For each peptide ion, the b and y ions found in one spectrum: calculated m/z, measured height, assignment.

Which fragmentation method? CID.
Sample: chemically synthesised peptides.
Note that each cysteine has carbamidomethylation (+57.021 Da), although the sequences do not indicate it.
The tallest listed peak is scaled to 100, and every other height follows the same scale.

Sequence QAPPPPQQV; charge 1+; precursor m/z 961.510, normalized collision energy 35
568.309	4	y5
665.362	5	y6
762.414	100	y7
844.431	2	b8

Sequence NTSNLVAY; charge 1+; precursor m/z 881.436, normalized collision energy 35
417.173	2	b4
530.257	31	b5
579.314	2	y5
629.325	86	b6
666.346	26	y6
700.362	100	b7
767.393	2	y7

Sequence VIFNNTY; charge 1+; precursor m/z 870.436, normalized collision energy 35
360.228	3	b3
397.172	4	y3
474.271	14	b4
511.215	15	y4
588.314	46	b5
658.283	76	y5
689.362	100	b6
771.367	5	y6

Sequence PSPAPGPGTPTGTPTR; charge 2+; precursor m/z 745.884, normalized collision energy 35
282.145	1	b3
353.182	14	b4
373.219	4	y3
450.235	1	b5
492.759	5	y10++
507.256	2	b6
531.289	1	y5
569.796	100	y12++
605.315	5	y13++
653.841	91	y14++
697.357	12	y15++
729.389	17	y7
762.378	2	b9
830.437	2	y8
984.511	12	y10
1041.532	6	y11
1118.548	2	b13
1138.585	74	y12
1209.622	3	y13
1306.675	3	y14

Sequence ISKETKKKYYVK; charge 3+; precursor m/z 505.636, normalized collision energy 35
201.123	3	b2
246.181	1	y2
329.218	1	b3
408.253	4	b7++
409.245	1	y3
414.753	6	y6++
458.261	6	b4
472.300	4	b8++
478.800	3	y7++
529.324	12	y8++
553.832	3	b9++
559.309	2	b5
572.308	6	y4
593.845	13	y9++
635.364	3	b10++
657.893	50	y10++
684.898	29	b11++
687.404	3	b6
700.403	7	y5
701.409	100	y11++
815.499	1	b7
828.498	3	y6
1057.641	1	y8

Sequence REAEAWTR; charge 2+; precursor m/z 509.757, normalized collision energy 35
175.119	44	y1
276.167	6	y2
286.151	12	b2
331.666	6	y5++
357.188	12	b3
372.177	12	b6++
422.701	12	b7++
431.706	19	y7++
462.246	25	y3
486.231	100	b4
533.283	69	y4
557.268	31	b5
662.326	19	y5
733.363	38	y6
743.347	50	b6
844.395	50	b7
862.405	44	y7

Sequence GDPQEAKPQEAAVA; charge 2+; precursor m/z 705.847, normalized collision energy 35
527.210	4	b5
576.270	4	b11++
598.247	19	b6
611.789	51	b12++
619.822	18	y12++
661.323	100	b13++
685.352	5	y7
726.342	8	b7
813.446	4	y8
884.484	3	y9
951.453	2	b9
1013.526	1	y10
1080.496	2	b10
1151.533	3	b11
1222.570	8	b12

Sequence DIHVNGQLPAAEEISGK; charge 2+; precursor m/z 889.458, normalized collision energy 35
291.166	6	y3
366.177	26	b3
402.709	2	y8++
404.250	15	y4
439.230	7	b8++
465.246	22	b4
507.777	4	y10++
533.293	9	y5
558.793	4	b11++
579.289	17	b5
623.315	6	b12++
636.310	6	b6
657.338	6	y13++
662.336	15	y6
687.836	2	b13++
706.873	6	y14++
733.373	19	y7
744.378	4	b14++
764.369	37	b7
775.402	100	y15++
787.894	7	b15++
804.410	7	y8
816.405	9	b16++
831.944	74	y16++
877.453	98	b8
901.463	87	y9
1014.547	63	y10
1116.580	13	b11
1142.605	6	y11
1199.627	63	y12
1245.622	17	b12
1313.670	72	y13
1374.665	9	b13
1412.738	43	y14
1487.749	20	b14
1549.797	7	y15
1631.802	4	b16

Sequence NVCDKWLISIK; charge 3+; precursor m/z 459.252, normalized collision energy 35
147.113	1	y1
214.119	9	b2
230.660	2	y4++
260.197	2	y2
287.202	1	y5++
347.229	8	y3
374.149	1	b3
380.242	2	y6++
402.179	6	b6++
444.289	6	y7++
489.176	1	b4
501.803	4	y8++
558.779	3	b9++
573.397	11	y5
581.818	100	y9++
617.271	2	b5
631.352	9	y10++
759.476	2	y6
803.350	3	b6
916.435	1	b7